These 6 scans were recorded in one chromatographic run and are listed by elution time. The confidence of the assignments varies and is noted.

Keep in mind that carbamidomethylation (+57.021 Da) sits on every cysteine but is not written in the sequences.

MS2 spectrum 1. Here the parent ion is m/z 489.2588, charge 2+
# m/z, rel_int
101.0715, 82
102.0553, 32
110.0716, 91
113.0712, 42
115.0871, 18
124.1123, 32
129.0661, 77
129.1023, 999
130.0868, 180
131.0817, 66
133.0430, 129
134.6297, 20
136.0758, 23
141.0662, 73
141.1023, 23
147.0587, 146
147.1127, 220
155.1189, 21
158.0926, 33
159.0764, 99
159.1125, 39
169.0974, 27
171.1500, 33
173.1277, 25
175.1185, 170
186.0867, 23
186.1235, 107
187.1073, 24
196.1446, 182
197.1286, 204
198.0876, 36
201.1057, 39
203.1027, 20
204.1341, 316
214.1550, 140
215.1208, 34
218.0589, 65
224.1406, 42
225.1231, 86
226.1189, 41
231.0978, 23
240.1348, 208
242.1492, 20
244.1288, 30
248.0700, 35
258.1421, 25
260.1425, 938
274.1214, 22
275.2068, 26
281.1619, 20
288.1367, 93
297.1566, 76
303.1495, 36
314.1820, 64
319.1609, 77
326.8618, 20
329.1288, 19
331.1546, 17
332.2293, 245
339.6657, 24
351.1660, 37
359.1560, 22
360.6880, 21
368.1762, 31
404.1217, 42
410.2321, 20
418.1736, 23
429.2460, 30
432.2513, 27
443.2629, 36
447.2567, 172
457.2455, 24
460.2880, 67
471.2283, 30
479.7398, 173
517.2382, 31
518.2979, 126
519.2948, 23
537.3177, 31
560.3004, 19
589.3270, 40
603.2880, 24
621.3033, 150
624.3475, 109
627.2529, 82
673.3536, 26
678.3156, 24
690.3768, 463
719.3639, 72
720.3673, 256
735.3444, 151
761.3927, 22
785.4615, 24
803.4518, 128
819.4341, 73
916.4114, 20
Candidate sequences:
1) KEMEAKNK (0.70)
2) GTFNPEKGK (0.10)
Different peptides fit this precursor.
Peak annotations (first sequence):
immonium E 102.0553
y1-H2O 129.1023
y1-NH3 130.0868
y1 147.1127
b2-H2O 240.1348
y2-NH3 244.1288
b2 258.1421
y6++ 360.6880
y4-NH3 443.2629
y4 460.2880
y5 589.3270
y6 720.3673

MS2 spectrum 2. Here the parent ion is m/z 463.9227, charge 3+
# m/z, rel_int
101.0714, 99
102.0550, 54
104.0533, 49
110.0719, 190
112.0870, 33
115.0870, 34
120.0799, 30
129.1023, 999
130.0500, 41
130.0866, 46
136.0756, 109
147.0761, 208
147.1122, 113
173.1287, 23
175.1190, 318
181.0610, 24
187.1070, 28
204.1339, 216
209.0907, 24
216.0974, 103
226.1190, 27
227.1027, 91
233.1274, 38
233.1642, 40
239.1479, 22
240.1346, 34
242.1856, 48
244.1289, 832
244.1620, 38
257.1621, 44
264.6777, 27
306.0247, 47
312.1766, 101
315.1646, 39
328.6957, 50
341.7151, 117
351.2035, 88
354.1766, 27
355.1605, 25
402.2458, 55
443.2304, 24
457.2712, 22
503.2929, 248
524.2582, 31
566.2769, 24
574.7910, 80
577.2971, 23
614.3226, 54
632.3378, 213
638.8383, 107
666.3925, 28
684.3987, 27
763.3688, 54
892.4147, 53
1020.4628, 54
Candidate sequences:
1) LKKQEMETQVR (0.99)
Protein's organism: Homo sapiens
Residues the ladder does not order: Q9-V10
Peak annotations:
immonium Q 101.0714
immonium E 102.0550
immonium M 104.0533
immonium R-NH3 112.0870
y1 175.1190
b2 242.1856
y2-NH3 257.1621
y3 402.2458
y4 503.2929
y9-NH3++ 566.2769
y9++ 574.7910
y5-H2O 614.3226
y5 632.3378
y10++ 638.8383
y6 763.3688
y7 892.4147
y8 1020.4628

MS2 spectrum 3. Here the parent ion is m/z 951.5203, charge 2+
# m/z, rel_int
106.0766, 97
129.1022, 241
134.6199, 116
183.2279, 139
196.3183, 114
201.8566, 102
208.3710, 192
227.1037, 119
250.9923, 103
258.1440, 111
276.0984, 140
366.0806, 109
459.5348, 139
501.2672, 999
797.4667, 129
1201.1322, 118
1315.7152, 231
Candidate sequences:
1) ISNSGKPLTIYVQPEQK (0.60)
Peak annotations:
y1-H2O 129.1022
int PE 227.1037
y2-NH3 258.1440
y4 501.2672
b8 797.4667
y11 1315.7152

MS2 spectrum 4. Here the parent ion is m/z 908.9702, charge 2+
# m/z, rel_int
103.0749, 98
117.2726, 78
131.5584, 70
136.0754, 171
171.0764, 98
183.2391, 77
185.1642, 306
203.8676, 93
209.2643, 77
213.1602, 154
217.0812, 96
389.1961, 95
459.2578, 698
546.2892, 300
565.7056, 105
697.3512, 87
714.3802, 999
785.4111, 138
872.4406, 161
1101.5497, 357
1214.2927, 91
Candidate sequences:
1) VLDTSSLTQSAPASPTNK (0.90)
Protein's organism: Homo sapiens
Residues the ladder does not order: V1-L2, D3-L7, T8-Q9, P12-A13, P15-K18
Peak annotations:
a2 185.1642
b2 213.1602
int DT 217.0812
y4 459.2578
y5 546.2892
y7-NH3 697.3512
y7 714.3802
y8 785.4111
y9 872.4406
y11 1101.5497

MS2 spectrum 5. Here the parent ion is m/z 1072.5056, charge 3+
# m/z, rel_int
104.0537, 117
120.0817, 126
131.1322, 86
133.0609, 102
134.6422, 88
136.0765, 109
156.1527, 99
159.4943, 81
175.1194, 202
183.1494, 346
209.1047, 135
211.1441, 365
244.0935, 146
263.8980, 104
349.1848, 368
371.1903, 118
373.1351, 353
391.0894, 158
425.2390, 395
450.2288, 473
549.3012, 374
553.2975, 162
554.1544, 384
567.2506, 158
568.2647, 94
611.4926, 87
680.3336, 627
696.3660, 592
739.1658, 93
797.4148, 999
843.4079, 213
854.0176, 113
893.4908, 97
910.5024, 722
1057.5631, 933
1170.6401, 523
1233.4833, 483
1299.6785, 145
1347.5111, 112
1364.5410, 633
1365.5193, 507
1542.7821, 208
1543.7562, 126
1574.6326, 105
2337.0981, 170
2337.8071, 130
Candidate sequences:
1) HATGEAIYCDDMPLVDQELFLTFVTSSR (0.99)
Protein's organism: Homo sapiens
Residues the ladder does not order: H1-A2, T3-A6, C9-D11, P13-L14, D16-Q17
Peak annotations:
immonium M 104.0537
immonium F 120.0817
immonium Y 136.0765
y1 175.1194
int PL-CO 183.1494
b2 209.1047
int PL 211.1441
int DQ 244.0935
y3 349.1848
int QEL 371.1903
int DQE 373.1351
int CDD 391.0894
int PLVD 425.2390
y4 450.2288
y5 549.3012
int PLVDQ 553.2975
int YCDD 554.1544
b6 567.2506
b7 680.3336
y6 696.3660
y7 797.4148
b8 843.4079
y8 910.5024
y9 1057.5631
y10 1170.6401
b11 1233.4833
y11 1299.6785
b12 1364.5410
y13 1542.7821
b14 1574.6326

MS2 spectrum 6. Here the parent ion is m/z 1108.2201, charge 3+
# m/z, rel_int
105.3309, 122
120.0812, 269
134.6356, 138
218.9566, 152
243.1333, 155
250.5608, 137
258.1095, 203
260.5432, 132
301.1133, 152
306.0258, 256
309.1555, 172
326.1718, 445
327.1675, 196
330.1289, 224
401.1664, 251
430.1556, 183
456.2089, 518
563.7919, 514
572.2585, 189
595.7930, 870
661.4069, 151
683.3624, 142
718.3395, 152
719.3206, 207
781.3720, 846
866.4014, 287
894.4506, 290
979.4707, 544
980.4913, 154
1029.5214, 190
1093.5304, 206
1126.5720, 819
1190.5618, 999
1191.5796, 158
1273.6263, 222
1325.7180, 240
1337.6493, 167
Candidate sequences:
1) LFAEEEFLPLDPTQELIFPPELM(+15.99)IM(+15.99)AEK (0.60)
Peak annotations:
immonium F 120.0812
int PTQ-H2O 309.1555
int PLD 326.1718
int PTQ 327.1675
int AEE 330.1289
int PTQE 456.2089
y10-CH4SO++ 563.7919
y10++ 595.7930
b6 719.3206
b7 866.4014
b8 979.4707
y9-CH4SO 1029.5214
y9 1093.5304
y10 1190.5618
y11 1337.6493

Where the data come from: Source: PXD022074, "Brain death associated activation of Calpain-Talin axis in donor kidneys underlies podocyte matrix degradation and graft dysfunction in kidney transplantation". Sample origin: Homo sapiens. Experimental condition: run type: fraction series; material: kidney cortex biopsy, pooled; fraction: gel slice 06. The enzyme used for digestion was trypsin. Spectra were acquired on Q Exactive HF.